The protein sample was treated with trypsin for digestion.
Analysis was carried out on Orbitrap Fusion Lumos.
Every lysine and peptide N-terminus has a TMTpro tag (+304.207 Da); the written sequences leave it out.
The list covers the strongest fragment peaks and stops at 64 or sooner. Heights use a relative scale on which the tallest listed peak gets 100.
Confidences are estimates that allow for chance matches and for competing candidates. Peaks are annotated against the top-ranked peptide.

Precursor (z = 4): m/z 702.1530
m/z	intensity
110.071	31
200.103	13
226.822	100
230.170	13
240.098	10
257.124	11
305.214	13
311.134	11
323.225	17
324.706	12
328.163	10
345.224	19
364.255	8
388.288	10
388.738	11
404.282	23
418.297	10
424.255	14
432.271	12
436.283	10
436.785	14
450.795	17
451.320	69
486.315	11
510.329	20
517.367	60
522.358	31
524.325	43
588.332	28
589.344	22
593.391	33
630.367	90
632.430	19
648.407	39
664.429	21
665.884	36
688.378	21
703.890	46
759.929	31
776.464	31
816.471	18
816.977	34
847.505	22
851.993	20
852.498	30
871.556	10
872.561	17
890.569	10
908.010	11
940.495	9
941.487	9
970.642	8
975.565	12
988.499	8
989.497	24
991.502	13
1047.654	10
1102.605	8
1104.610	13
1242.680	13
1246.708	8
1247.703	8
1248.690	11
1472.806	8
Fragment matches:
451.320,y1+ +K
432.271,y4++ +QQR
759.929,y10++
816.471,y11++ +L
851.993,y12++ +A
404.282,b1+ +V
517.367,b2+ +L
648.407,b3+ +M
776.464,b4+ +Q
847.505,b5+ +A
975.565,b6+ +Q
328.163,internal QAQ
305.214,tag ion
816.977,y11++ M+1
852.498,y12++ M+1
Putative peptide: VLMQAQQALLNAEIDQQRK
Match probability: 99%
Modifications: only the fixed ones | Error: +0.0 ppm | Share of listed intensity explained: 31% | Measured neutral mass: 2804.583 Da | Residues whose order the peaks leave open: L10-D15, Q16-R18